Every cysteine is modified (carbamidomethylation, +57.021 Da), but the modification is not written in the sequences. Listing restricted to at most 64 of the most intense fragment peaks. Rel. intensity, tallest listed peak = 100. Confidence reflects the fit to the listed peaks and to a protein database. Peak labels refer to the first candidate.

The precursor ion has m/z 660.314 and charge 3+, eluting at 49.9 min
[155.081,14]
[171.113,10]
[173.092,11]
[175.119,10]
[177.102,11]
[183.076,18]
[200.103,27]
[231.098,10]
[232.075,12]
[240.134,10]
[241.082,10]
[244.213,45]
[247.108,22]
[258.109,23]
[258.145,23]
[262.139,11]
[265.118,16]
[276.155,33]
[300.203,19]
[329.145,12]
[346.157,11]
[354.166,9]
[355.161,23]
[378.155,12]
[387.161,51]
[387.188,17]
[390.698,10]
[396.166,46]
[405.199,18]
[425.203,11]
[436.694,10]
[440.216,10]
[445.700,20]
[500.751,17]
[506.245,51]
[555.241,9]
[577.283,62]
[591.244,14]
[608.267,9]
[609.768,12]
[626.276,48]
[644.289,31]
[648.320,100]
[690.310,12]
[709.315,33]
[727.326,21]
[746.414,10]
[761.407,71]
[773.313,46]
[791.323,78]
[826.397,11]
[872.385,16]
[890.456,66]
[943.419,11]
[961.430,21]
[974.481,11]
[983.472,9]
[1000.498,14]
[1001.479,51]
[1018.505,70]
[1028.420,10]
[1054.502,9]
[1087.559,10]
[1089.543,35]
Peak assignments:
| m/z | ion |
|---|---|
| 171.113 | int. VA |
| 173.092 | a2 |
| 183.076 | b2-H2O |
| 200.103 | int. AQ |
| 231.098 | int. TE |
| 258.109 | int. QE |
| 258.145 | y2-H2O |
| 276.155 | y2 |
| 329.145 | int. AQE |
| 387.161 | b7-H2O 2+ |
| 387.188 | y3-H2O |
| 396.166 | b7 2+ |
| 405.199 | y3 |
| 436.694 | b8-H2O 2+ |
| 440.216 | b4-H2O |
| 445.700 | b8 2+ |
| 500.751 | y9-H2O 2+ |
| 506.245 | y4 |
| 555.241 | b5-H2O |
| 577.283 | y5 |
| 609.768 | b11 2+ |
| 626.276 | b6-H2O |
| 644.289 | b6 |
| 648.320 | y6 |
| 727.326 | b7-CH4SO |
| 761.407 | y7 |
| 773.313 | b7-H2O |
| 791.323 | b7 |
| 826.397 | b8-CH4SO |
| 872.385 | b8-H2O |
| 943.419 | b9-H2O |
| 961.430 | b9 |
| 1000.498 | y9-H2O |
| 1001.479 | y9-NH3 |
| 1018.505 | y9 |
| 1089.543 | y10 |
Proposed sequence: EAKEDAM[Oxidation]VAQELAATEEK
Conf.: very strong, 99%
Other candidates: -
Modified residues: oxidation on M7
Chemical formula: C81H135N21O34S
Calculated mass: 1977.9201 Da
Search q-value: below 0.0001
Species: Entamoeba histolytica
Observed mass: 1977.920 Da
Order taken from the database: E1-A6, Q10-E11, E17-K18

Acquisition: The sample was sourced from Entamoeba histolytica HM-1:IMSS. Digestion was done with trypsin. The instrument was Orbitrap Fusion Lumos.